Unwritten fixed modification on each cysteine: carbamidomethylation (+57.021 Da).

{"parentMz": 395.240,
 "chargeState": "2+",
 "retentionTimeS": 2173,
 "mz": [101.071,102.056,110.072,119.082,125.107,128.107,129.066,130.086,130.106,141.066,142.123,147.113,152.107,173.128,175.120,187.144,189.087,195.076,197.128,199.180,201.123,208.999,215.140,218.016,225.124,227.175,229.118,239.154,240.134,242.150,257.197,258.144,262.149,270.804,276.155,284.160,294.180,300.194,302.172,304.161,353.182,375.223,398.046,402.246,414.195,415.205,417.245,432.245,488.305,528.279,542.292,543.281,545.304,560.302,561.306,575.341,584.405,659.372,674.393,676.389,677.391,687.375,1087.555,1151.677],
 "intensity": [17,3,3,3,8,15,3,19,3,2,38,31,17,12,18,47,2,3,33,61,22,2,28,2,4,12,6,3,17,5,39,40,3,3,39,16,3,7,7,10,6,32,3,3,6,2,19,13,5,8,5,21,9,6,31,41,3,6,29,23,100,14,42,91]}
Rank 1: LTSLVEK
Probability: 99%
Chemical formula: C35H64N8O12; Calculated mass: 788.4644 Da; Bond coverage: 6 of 6; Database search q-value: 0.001; Precursor neutral mass: 788.465 Da
Marked peaks: imm(E) 102.056; y1-NH3 130.086; y1 147.113; a2 187.144; b2-H2O 197.128; b2 215.140; y2-H2O 258.144; y2 276.155; b3-H2O 284.160; int. SLV 300.194; b3 302.172; y3 375.223; y4 488.305; y5 575.341; y6-NH3 659.372; y6 676.389

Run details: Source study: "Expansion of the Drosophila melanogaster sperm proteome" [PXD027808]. Sample species: Drosophila melanogaster. Conditions of this sample: strain: w1118; material: sperm from seminal vesicles; time: 7 days old; medium: cornmeal medium. Proteolytic enzyme: trypsin. The instrument used was Q Exactive.